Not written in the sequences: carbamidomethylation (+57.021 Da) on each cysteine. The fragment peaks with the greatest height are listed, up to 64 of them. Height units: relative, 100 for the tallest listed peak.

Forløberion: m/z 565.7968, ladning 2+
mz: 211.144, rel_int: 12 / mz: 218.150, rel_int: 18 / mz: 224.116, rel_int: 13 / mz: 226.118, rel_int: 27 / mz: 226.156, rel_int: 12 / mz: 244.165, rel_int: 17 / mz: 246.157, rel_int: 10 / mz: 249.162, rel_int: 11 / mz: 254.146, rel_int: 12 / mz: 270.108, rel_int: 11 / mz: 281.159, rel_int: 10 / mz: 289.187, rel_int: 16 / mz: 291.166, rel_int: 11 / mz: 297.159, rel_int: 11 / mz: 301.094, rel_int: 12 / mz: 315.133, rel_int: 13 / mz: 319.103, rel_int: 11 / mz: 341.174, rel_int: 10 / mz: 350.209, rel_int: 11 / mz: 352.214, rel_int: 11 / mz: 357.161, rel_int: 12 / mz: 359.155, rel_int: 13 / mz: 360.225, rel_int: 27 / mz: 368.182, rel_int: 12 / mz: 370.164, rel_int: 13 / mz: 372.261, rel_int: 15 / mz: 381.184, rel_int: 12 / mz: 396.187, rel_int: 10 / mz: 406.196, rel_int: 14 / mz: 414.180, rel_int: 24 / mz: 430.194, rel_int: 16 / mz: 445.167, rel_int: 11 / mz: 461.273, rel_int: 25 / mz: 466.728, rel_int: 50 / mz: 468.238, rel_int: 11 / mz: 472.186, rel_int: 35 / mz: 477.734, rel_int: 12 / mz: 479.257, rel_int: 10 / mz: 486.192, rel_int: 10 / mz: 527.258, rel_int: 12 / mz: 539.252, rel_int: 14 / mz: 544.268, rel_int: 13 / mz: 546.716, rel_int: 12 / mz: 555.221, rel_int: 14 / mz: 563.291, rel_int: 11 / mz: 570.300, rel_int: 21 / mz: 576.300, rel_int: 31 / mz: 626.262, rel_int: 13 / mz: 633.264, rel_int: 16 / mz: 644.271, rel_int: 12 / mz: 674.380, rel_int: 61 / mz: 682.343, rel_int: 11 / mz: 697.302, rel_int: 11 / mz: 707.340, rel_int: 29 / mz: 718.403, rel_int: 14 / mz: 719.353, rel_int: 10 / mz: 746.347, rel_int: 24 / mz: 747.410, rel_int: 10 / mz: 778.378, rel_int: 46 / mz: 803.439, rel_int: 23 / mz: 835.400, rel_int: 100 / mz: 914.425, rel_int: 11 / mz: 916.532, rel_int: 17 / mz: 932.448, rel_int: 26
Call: VVPGAMDTAAAK
ID confidence: secure, 99%
PTMs: none
Formula: C48H83N13O16S
Precursor error: -1.0 ppm
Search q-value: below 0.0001
Taxon: Arabidopsis thaliana
Labelled peaks: 218.15: y2; 226.12: internal PGA; 289.19: y3; 357.16: internal PGAM; 359.16: internal DTAA; 360.23: y4; 461.27: y5; 466.73: y10++; 472.19: internal PGAMD; 576.30: y6; 707.34: y7; 778.38: y8; 835.40: y9; 932.45: y10

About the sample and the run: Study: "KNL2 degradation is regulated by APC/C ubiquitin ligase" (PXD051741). Source species: Arabidopsis thaliana. Conditions of this sample: extract: IgG bead affinity purification, in-gel tryptic digest. The peptides result from digestion with trypsin. Measured on maXis.